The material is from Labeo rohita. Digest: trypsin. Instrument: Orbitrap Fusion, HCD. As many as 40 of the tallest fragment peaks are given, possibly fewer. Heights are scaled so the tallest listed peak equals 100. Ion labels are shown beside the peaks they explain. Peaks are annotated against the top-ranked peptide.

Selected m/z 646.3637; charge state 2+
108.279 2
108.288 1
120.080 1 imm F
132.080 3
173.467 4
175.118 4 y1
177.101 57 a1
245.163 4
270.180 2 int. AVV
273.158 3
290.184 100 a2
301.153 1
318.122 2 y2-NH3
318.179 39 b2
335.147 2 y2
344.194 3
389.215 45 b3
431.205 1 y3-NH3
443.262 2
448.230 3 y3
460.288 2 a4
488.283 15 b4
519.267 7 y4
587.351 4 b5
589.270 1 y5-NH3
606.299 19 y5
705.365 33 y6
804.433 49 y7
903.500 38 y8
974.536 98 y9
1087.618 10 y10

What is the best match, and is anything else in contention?
[Carbamidomethyl]-FLAVVVSALC[Carbamidomethyl]R
How sure: probable, 85%
Could also be: none

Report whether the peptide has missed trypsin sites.
Missed sites: 0.

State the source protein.
Hemoglobin subunit beta-2 (H4Q32_016625, A0ABQ8M6L0), residues 134 to 144 (shared; other genes: 2).

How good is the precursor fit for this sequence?
Against the calculated m/z of 646.3632, the error is +0.8 ppm.